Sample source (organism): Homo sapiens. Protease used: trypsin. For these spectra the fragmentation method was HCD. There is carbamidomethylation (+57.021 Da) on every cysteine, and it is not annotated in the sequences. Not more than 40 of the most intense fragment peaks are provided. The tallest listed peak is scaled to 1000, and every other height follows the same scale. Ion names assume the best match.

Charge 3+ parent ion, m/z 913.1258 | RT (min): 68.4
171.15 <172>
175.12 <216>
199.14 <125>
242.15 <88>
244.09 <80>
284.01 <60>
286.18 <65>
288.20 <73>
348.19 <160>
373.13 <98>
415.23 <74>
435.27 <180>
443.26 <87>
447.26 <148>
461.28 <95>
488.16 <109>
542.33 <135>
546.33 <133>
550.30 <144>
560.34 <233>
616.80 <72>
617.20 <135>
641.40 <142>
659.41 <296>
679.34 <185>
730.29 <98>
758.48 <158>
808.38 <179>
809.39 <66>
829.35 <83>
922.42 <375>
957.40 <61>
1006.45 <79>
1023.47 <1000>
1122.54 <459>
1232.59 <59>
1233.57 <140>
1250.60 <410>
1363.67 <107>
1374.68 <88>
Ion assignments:
- 175.12: y1
- 288.20: y2
- 435.27: y3
- 550.30: y4
- 679.34: y5
- 808.38: y6
- 922.42: y7
- 1023.47: y8
- 1122.54: y9
- 1250.60: y10
- 1363.67: y11
- 199.14: b2
- 286.18: b3
- 546.33: b5
- 659.41: b6
- 758.48: b7
- 1374.68: b12
- 1006.45: y8-NH3
- 1232.59: y10-H2O
- 1233.57: y10-NH3
- 616.80: y10-H2O^2
- 415.23: b4-H2O
- 641.40: b6-H2O
- 171.15: a2
- 242.15: int. IQ
- 244.09: int. EN
- 348.19: int. SFL
- 373.13: int. ENE
- 447.26: int. VSFL
- 461.28: int. SFLL
- 488.16: int. DENE
Peptide: VVSFLLVDENEEIQVTNEEDFIR (firm)
Elemental formula: C121H189N29O43
Precursor error: +2.3 ppm
Matched intensity: 86%
Bond coverage: 16 of 22
From protein: Zinc finger FYVE domain-containing protein 1 (ZFYVE1, Q9HBF4)
Residues: 148-170
Neutral mass: 2736.356 Da